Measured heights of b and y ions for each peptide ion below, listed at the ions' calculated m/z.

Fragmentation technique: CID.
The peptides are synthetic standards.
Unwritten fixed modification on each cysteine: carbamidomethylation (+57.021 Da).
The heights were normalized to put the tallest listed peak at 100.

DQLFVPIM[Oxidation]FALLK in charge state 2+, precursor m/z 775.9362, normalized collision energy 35
244.093|9% = b2; 260.197|1% = y2; 357.177|17% = b3; 373.281|1% = y3; 426.257|1% = y7++
444.318|2% = y4; 474.783|2% = y8++; 504.245|19% = b4; 524.317|1% = y9++; 591.386|3% = y5
603.314|43% = b5; 654.393|9% = y11++; 700.366|4% = b6; 718.423|4% = y12++; 738.422|6% = y6
813.451|3% = b7; 851.506|2% = y7; 948.559|100% = y8; 960.486|4% = b8; 1047.627|52% = y9
1107.554|2% = b9; 1178.591|3% = b10; 1194.696|27% = y10; 1291.676|5% = b11; 1307.780|15% = y11
1404.760|4% = b12; 1435.838|1% = y12

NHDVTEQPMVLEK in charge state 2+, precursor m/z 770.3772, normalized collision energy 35
252.109|29% = b2; 276.155|8% = y2; 348.651|1% = b6++; 367.136|30% = b3; 389.239|32% = y3
412.680|1% = b7++; 461.207|2% = b8++; 466.204|33% = b4; 487.255|1% = y8++; 488.308|11% = y4
526.727|3% = b9++; 567.252|11% = b5; 576.261|7% = b10++; 587.313|1% = y10++; 619.348|3% = y5
632.803|4% = b11++; 696.295|24% = b6; 697.324|13% = b12++; 713.356|48% = y12++; 716.401|75% = y6
824.353|47% = b7; 844.460|24% = y7; 921.406|1% = b8; 973.502|35% = y8; 1052.447|7% = b9
1074.550|100% = y9; 1151.515|36% = b10; 1173.618|44% = y10; 1264.599|13% = b11; 1288.645|84% = y11
1393.642|10% = b12

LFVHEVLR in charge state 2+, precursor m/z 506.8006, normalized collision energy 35
175.119|5% = y1; 249.147|1% = b4++; 261.160|38% = b2; 288.203|5% = y2; 313.668|1% = b5++
327.190|64% = y5++; 360.228|5% = b3; 363.203|1% = b6++; 376.724|100% = y6++; 387.271|18% = y3
450.259|42% = y7++; 497.287|18% = b4; 516.314|50% = y4; 626.330|8% = b5; 653.373|88% = y5
725.398|5% = b6; 752.441|61% = y6; 838.482|6% = b7; 899.510|2% = y7

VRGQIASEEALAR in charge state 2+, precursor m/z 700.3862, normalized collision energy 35
246.156|4% = y2; 256.177|11% = b2; 313.193|5% = b6++; 313.198|5% = b3; 356.709|1% = b7++
359.240|4% = y3; 388.201|1% = y7++; 421.230|1% = b8++; 430.277|65% = y4; 441.257|6% = b4
480.261|1% = y9++; 485.751|7% = b9++; 521.270|7% = b10++; 544.291|1% = y10++; 554.341|10% = b5
559.320|51% = y5; 572.801|1% = y11++; 577.812|2% = b11++; 613.330|1% = b12++; 625.378|19% = b6
650.852|8% = y12++; 688.362|9% = y6; 712.410|8% = b7; 775.394|40% = y7; 841.453|51% = b8
846.432|83% = y8; 959.516|35% = y9; 970.495|73% = b9; 1041.532|40% = b10; 1087.574|10% = y10
1144.596|100% = y11; 1154.616|26% = b11; 1225.654|44% = b12; 1300.697|1% = y12

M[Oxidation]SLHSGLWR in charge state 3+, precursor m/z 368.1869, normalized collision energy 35
175.119|4% = y1; 181.103|2% = y2++; 235.075|5% = b2; 237.645|2% = y3++; 243.112|3% = b4++
266.156|100% = y4++; 286.628|3% = b5++; 309.672|14% = y5++; 315.139|1% = b6++; 361.198|20% = y2
378.201|6% = y6++; 434.743|17% = y7++; 474.282|16% = y3; 478.259|25% = y8++; 485.218|4% = b4
531.304|32% = y4; 572.250|1% = b5; 618.336|5% = y5; 629.271|1% = b6; 742.355|1% = b7
755.395|1% = y6

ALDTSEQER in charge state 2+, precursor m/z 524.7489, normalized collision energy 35
175.119|4% = y1; 185.128|20% = b2; 281.135|1% = y4++; 300.155|17% = b3; 304.162|8% = y2
324.651|1% = y5++; 375.175|1% = y6++; 401.203|22% = b4; 432.220|12% = y3; 432.688|18% = y7++
488.235|10% = b5; 489.230|10% = y8++; 561.263|22% = y4; 617.278|6% = b6; 648.295|38% = y5
745.336|5% = b7; 749.342|35% = y6; 864.369|100% = y7; 874.379|6% = b8; 977.453|1% = y8